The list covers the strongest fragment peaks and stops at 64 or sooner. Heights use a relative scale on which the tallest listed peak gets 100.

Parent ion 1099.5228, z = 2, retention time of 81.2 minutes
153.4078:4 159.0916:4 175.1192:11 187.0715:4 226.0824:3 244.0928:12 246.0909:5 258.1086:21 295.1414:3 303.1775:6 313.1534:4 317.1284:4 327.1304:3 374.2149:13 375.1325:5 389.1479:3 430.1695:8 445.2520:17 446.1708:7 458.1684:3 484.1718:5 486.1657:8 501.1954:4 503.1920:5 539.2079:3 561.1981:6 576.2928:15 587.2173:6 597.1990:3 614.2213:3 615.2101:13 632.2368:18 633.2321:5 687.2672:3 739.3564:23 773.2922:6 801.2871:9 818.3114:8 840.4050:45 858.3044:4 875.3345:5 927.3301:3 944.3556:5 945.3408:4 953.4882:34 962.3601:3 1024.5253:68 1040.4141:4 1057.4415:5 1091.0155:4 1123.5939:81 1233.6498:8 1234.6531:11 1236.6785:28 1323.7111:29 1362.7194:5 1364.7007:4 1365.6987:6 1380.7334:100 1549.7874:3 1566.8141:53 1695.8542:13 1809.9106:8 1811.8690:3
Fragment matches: y13 = 1380.7334, y10 = 1123.5939, y9 = 1024.5253, y14 = 1566.8141, y7 = 840.4050, y8 = 953.4882, y12 = 1323.7111, y11 = 1236.6785, y6 = 739.3564, b3 = 258.1086, b6 = 632.2368, y4 = 445.2520, y5 = 576.2928, b6-NH3 = 615.2101, y15 = 1695.8542, y3 = 374.2149, int(NE) = 244.0928, y1 = 175.1192, b7-NH3 = 801.2871, b5-NH3 = 486.1657, int(NEW) = 430.1695, y16 = 1809.9106, b7 = 818.3114, int(AMNE) = 446.1708, y2 = 303.1775, b8 = 875.3345, b5 = 503.1920, int(MN) = 246.0909, int(MNE) = 375.1325, b10-H2O = 1057.4415, y13-H2O = 1362.7194, b9-H2O = 944.3556, immonium W = 159.0916, b2 = 187.0715, parent-NH3++ = 1091.0155, int(AMN) = 317.1284, b8-NH3 = 858.3044, b9-NH3 = 945.3408, int(NE-H2O) = 226.0824, b9 = 962.3601, b6-H2O = 614.2213, b4 = 389.1479, y14-NH3 = 1549.7874
Peptide call: ADAMNEWGSIVALTYMAAQR
Certainty: confident, 99%
PTMs: none
Matched intensity: 88%
Backbone bonds with an ion: 18 of 19
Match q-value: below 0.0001
From protein: Enoyl-[acyl-carrier-protein] reductase [NADH] (SAMN05192540_3339, A0A1H4T2U1)

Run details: Sampled organism(s): Maribacter sp. MAR_2009_72. Cells pelleted, bead-beating lysis, short SDS-PAGE run, in-gel trypsin digestion, C18 desalting; EASY-nLC 1200 with self-packed C18 column, 85 min gradient, Q Exactive HF data-dependent top 15 acquisition, label-free quantification. For digestion, trypsin was used. The measurements used Q Exactive HF as the mass spectrometer and HCD for fragmentation.